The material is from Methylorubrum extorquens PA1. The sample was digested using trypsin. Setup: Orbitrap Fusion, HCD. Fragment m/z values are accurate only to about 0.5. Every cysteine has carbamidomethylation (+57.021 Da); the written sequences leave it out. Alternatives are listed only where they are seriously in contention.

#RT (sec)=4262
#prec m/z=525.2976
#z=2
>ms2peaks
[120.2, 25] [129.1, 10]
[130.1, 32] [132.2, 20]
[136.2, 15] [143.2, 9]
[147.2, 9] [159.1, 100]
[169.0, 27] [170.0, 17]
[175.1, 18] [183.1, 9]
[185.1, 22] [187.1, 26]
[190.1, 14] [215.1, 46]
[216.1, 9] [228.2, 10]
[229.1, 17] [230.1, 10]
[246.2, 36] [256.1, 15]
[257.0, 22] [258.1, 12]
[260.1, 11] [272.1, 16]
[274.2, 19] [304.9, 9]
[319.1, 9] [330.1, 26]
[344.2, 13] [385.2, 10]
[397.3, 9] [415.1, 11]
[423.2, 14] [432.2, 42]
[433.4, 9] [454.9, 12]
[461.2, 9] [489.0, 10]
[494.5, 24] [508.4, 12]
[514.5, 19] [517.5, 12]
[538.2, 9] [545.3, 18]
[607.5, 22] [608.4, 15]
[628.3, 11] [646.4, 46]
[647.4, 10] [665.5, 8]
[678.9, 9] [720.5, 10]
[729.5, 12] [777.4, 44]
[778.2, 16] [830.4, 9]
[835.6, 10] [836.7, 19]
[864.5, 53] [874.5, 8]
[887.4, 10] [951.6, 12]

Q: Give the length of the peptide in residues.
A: It has 9 residues.

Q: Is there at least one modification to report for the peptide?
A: No, there is none to report.

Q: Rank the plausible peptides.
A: VDDIIAYLK (confidence 99%)

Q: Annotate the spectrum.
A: 147.2 y1 +K | 260.1 y2 +L | 423.2 y3 +Y | 494.5 y4 +A | 607.5 y5 +I | 720.5 y6 +I | 835.6 y7 +D | 215.1 b2 +VD | 330.1 b3 +D | 129.1 y1-H2O | 130.1 y1-NH3 | 187.1 a2 | 136.2 Y immonium

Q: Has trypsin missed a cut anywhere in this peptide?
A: None were missed.

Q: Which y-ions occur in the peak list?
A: y1, y2, y3, y4, y5, y6 and y7.